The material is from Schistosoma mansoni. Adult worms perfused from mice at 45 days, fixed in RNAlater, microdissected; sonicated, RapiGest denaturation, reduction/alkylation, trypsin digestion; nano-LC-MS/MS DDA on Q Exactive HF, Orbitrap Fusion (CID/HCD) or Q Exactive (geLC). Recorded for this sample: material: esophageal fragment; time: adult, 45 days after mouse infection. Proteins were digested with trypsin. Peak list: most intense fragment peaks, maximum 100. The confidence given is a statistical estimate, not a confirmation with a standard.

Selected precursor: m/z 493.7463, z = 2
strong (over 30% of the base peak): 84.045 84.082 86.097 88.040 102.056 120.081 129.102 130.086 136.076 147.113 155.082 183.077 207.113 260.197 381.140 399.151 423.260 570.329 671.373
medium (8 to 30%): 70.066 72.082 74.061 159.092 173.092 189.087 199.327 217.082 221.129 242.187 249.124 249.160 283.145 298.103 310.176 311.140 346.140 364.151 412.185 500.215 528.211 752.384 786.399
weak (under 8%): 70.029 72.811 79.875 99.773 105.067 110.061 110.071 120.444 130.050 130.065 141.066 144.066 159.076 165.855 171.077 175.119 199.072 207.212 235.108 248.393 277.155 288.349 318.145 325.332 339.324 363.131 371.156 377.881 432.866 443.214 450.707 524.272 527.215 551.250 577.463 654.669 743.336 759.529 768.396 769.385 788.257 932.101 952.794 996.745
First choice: EADTFYLK
Confidence: almost certain
PTMs: none; Elemental formula: C46H67N9O15; Calculated mass: 985.4757 Da; Mass error: +2.4 ppm; Neutral mass: 985.478 Da; Stretches of unproven order: E1-A2
Fragment annotation: 147.113 [y1] | 136.076 [Y immonium] | 86.097 [L/I immonium] | 260.197 [y2] | 423.260 [y3] | 129.102 [y1-H2O] | 183.077 [b2-H2O] | 84.082 [K-NH3 immonium] | 570.329 [y4] | 130.086 [y1-NH3] | 120.081 [F immonium] | 88.040 [D immonium] | 671.373 [y5] | 399.151 [b4-H2O] | 102.056 [a1] | 84.045 [E-H2O immonium] | 786.399 [y6] | 173.092 [a2] | 346.140 [internal DTF-H2O] | 189.087 [internal DT-CO] | 74.061 [T immonium] | 298.103 [b3-H2O] | 311.140 [internal FY] | 283.145 [internal FY-CO] | 217.082 [internal DT] | 249.124 [internal TF] | 364.151 [internal DTF] | 221.129 [internal TF-CO] | 242.187 [y2-H2O] | 412.185 [internal TFY] | 277.155 [y4-NH3++] | 199.072 [internal DT-H2O] | 527.215 [internal DTFY] | 768.396 [y6-H2O]